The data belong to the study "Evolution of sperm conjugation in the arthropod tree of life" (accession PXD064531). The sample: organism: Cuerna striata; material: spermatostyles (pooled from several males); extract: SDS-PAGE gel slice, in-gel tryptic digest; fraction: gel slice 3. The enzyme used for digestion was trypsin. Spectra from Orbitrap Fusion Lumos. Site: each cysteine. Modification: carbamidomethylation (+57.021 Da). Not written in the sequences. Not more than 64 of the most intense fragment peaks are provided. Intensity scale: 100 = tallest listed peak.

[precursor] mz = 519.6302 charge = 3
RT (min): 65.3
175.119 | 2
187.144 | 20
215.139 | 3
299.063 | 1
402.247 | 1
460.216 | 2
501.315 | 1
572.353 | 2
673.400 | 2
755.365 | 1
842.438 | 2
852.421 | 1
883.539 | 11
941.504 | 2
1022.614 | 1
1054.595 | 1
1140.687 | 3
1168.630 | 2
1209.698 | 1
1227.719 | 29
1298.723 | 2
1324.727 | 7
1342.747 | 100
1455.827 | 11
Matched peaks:
175.119,y1 +R
402.247,y3 +LN
501.315,y4 +V
572.353,y5 +A
673.400,y6 +T
883.539,y8 +PI
1140.687,y10 +TR
1227.719,y11 +S
1342.747,y12 +D
1455.827,y13 +L
215.139,b2 +TL
1022.614,y9-NH3
1209.698,y11-H2O
1324.727,y12-H2O
187.144,a2
460.216,int DSTR
Rank 1: TLDSTRPITAVLNR (prob. 0.99)
Mods: none
Theoretical neutral mass: 1555.8682 Da
Error: +0.4 ppm
Backbone bonds with an ion: 10 of 13
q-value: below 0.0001
From protein: Glycoside hydrolase family 2 catalytic domain-containing protein (g.39280, A0A1B6FBE6)
Position in protein: 117-130
Precursor neutral mass: 1555.869 Da